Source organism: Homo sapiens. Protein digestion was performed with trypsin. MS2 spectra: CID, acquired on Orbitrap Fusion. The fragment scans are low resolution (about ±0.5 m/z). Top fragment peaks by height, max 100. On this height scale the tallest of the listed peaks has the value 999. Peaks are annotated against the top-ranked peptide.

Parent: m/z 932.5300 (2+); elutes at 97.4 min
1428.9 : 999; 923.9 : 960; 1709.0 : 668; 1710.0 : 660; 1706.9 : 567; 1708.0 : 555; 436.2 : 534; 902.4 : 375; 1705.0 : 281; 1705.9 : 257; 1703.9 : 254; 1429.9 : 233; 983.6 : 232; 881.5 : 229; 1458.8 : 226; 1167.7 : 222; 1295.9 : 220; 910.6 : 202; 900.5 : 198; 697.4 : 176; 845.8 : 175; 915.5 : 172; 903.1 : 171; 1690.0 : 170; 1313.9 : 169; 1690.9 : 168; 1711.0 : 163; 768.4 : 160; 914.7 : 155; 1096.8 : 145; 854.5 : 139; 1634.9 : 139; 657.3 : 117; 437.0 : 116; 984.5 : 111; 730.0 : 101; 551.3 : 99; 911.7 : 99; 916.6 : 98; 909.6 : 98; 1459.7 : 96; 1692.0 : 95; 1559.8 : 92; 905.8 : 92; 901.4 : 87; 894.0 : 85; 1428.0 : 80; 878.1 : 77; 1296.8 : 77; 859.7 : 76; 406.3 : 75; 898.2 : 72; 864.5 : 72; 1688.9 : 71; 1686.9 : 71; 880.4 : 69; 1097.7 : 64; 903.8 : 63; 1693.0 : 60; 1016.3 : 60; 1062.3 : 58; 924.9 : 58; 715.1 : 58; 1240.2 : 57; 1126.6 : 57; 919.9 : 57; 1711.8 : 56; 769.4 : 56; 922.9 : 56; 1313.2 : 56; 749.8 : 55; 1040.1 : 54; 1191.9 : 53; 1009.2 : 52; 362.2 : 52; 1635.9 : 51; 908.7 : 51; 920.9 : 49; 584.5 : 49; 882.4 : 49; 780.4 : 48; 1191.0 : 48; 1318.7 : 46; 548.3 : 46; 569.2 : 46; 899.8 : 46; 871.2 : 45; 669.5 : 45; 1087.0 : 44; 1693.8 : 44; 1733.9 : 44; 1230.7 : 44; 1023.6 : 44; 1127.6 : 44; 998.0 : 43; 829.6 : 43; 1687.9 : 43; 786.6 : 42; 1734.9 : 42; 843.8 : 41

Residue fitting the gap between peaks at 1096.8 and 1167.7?
The residue mass of alanine (A) is 71.0, which matches the gap of 70.9.

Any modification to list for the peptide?
Yes: a TMTpro tag on the N-terminus and a TMTpro tag on K6.

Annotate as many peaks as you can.
406.3,b1
436.2,y3
437.0,y3+i
551.3,y4
584.5,y7(2+)
669.5,a3
697.4,b3
730.0,y9(2+)
768.4,b4
769.4,b4+i
864.5,b5-NH3
881.5,b5
882.4,b5+i
923.9,precursor-H2O(2+)
983.6,y5
984.5,y5+i
1096.8,y6
1097.7,y6+i
1167.7,y7
1295.9,b6-H2O or y8
1313.9,b6
1428.9,b7
1429.9,b7+i
1458.8,y9
1459.7,y9+i
1690.0,b9
1690.9,b9+i

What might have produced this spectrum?
[+304.2071]-TYQAIK[+304.2071]DFNR - confident